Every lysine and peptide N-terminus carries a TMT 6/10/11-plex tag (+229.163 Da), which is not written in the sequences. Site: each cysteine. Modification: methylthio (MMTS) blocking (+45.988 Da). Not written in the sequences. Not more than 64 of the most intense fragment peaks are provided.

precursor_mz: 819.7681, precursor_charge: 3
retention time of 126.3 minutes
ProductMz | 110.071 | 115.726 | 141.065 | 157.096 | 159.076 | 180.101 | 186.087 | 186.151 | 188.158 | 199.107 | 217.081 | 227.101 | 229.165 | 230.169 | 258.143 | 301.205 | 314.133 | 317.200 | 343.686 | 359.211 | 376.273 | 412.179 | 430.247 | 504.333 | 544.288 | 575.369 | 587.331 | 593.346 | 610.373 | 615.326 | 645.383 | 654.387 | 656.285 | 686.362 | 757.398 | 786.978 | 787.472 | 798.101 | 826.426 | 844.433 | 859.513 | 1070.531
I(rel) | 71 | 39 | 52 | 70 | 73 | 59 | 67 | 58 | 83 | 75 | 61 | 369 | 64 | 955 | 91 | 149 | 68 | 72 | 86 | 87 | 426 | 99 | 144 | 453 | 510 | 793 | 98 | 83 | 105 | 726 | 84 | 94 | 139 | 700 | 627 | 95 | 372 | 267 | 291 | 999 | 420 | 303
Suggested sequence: AENAAASPEVGSADVANVAQK
Probability correct: 0.99
Modified residues: only the fixed ones | Elemental formula: C98[13C]8H175N27[15N]2O37 | Theoretical neutral mass: 2456.2913 Da | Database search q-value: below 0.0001 | Measured neutral mass: 2456.282 Da | Stretches of unproven order: P8-E9, V10-V15, A16-V18
What each peak is: 376.27: y1 +K, 504.33: y2 +Q, 575.37: y3 +A, 859.51: y6 +ANV, 301.21: b1 +A, 430.25: b2 +E, 544.29: b3 +N, 615.33: b4 +A, 686.36: b5 +A, 757.40: b6 +A, 844.43: b7 +S, 1070.53: b9 +PE, 826.43: b7-H2O, 587.33: a4, 141.07: int. AS-H2O, 157.10: int. VG, 159.08: int. AS, 186.09: int. NA, 199.11: int. PE-CO, 227.10: int. PE, 314.13: int. SPE, 230.17: intact tag

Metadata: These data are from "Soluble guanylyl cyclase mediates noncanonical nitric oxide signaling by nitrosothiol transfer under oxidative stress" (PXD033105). Species in the dataset: Mus musculus and Rattus norvegicus. The protease used was trypsin. Instrument of acquisition: Q Exactive HF.